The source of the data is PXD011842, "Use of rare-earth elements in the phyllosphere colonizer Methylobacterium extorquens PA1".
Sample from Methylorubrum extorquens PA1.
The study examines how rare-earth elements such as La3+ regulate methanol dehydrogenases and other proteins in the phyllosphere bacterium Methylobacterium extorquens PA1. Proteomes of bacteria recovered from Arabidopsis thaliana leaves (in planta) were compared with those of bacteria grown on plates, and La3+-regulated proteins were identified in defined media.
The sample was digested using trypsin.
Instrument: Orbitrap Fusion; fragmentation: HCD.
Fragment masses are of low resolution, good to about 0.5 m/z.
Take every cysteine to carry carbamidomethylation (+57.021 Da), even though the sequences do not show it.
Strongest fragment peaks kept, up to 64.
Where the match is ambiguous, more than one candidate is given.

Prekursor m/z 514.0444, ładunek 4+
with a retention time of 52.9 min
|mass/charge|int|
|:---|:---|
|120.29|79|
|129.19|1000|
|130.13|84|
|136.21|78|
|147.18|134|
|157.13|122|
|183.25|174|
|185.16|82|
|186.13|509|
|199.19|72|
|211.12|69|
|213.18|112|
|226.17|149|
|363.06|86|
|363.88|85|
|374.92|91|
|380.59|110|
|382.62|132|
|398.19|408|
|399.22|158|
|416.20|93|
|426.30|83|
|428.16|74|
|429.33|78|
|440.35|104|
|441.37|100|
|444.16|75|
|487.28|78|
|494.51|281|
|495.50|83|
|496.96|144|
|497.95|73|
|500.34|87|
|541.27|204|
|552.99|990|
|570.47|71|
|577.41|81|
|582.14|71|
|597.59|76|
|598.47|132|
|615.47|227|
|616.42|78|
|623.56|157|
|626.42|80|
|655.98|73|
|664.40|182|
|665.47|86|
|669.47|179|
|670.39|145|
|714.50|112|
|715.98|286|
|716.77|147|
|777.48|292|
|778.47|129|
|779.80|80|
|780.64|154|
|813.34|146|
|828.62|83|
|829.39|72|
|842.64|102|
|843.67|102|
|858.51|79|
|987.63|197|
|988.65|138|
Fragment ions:
y1-H2O	129.19
y15^3	552.99
b2	186.13
b4	398.19
y7	777.48
y13^2	715.98
y9^2	494.51
y9	987.63
y6	664.40
y9+i	988.65
y1	147.18
y7+i	778.47
y6+i	665.47
y15^2	828.62
y5	577.41
Peptide candidates:
- GKPDPKDSLKPILSTLSEK | firm
Molecular formula: C91H157N23O30; Theoretical neutral mass: 2052.1467 Da; Explained intensity: 48%; Cleavages seen: 8 of 18; Protein match: Phosphoglycerate kinase (pgk, A9W5A7); Protein's organism: Methylorubrum extorquens; Precursor neutral mass: 2052.148 Da